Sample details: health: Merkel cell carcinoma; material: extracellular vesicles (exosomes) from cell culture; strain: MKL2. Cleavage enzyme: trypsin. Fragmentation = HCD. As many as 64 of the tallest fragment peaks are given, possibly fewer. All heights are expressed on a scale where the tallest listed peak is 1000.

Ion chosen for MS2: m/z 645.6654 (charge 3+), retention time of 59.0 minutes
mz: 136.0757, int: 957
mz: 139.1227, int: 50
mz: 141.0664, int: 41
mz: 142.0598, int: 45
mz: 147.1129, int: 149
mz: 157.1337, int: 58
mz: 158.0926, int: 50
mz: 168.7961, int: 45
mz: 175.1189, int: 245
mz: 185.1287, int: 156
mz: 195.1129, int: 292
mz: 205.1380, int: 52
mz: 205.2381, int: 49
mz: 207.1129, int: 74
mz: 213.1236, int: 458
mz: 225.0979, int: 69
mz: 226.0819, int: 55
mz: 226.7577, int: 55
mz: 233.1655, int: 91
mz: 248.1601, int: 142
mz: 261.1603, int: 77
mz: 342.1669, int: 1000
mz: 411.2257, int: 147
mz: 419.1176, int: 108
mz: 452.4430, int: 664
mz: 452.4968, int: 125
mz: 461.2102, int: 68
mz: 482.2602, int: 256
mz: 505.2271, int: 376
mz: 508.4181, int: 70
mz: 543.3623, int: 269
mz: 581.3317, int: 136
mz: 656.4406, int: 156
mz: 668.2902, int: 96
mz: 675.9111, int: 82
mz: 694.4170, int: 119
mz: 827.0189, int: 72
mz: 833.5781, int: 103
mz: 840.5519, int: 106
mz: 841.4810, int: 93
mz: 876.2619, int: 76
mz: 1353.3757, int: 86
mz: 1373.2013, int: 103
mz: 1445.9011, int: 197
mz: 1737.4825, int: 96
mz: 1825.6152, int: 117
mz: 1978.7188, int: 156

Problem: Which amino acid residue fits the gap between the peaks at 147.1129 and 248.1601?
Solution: The difference is 101.0472, which corresponds to threonine (T), residue mass 101.0477.

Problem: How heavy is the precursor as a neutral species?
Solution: First m/z − 1.00728, then × 3: 1933.974 Da.

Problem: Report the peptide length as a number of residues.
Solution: Number of residues: 16.

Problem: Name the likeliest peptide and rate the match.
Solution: {"[+42.0106]-LGEYYLQNAFLVAYTK": 0.90}

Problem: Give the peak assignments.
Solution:
136.0757 → imm Y
147.1129 → y1
185.1287 → a2
195.1129 → b2-H2O
213.1236 → b2
233.1655 → internal FL-CO
248.1601 → y2
261.1603 → internal FL
342.1669 → b3
411.2257 → y3
482.2602 → y4
505.2271 → b4
581.3317 → y5
668.2902 → b5
694.4170 → y6
841.4810 → y7

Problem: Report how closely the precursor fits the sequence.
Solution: The mass error is -4.2 ppm, as the calculated m/z is 645.6681.

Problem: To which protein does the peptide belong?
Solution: Alpha-fetoprotein (AFP, P02771), residues 422 to 437.

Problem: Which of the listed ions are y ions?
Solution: y1, y2, y3, y4, y5, y6 and y7.

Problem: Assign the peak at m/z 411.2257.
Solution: The ion observed at m/z 411.2257 is y3. It represents the last 3 residues (YTK), charge 1+.